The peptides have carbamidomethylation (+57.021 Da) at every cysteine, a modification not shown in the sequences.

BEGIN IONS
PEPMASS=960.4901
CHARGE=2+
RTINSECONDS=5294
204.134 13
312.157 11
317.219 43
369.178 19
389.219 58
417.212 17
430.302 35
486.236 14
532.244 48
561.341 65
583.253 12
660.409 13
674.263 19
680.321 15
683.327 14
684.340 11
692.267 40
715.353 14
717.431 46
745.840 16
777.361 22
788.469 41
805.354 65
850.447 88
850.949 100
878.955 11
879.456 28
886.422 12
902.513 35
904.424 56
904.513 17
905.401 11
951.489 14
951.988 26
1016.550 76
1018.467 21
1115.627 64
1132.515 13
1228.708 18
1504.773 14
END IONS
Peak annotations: y2 +GK at 204.134 | y3 +L at 317.219 | y4 +L at 430.302 | y5 +M at 561.341 | y6 +V at 660.409 | y7 +G at 717.431 | y8 +A at 788.469 | y9 +N at 902.513 | y10 +N at 1016.550 | y11 +V at 1115.627 | y12 +L at 1228.708 | y16^2 at 850.447 | y17^2 +G at 878.955 | b4 at 417.212 | b5 +D at 532.244 | b6 +C at 692.267 | b7 +L at 805.354 | b8 +V at 904.424 | b9 +N at 1018.467 | b10 +N at 1132.515 | b6-18 at 674.263 | a4 at 389.219 | a7 at 777.361 | precursor-18^2 at 951.489 | int(PVD) at 312.157 | int(GPVD) at 369.178 | int(PVDCLV) at 684.340 | y16^2 M+1 at 850.949 | precursor-18^2 M+1 at 951.988
Candidates, best first:
* YGPVDCLVNNAGVMLLGK, 0.99
Modified residues: only the fixed ones; Calculated mass: 1918.9645 Da; Intensity explained: 87%; Bonds covered: 15 of 17; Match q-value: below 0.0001; Precursor neutral mass: 1918.966 Da

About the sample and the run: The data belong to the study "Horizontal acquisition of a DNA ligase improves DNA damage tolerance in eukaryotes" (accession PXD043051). Sample source (organism): Adineta vaga. Digest: trypsin. Instrument = timsTOF Pro.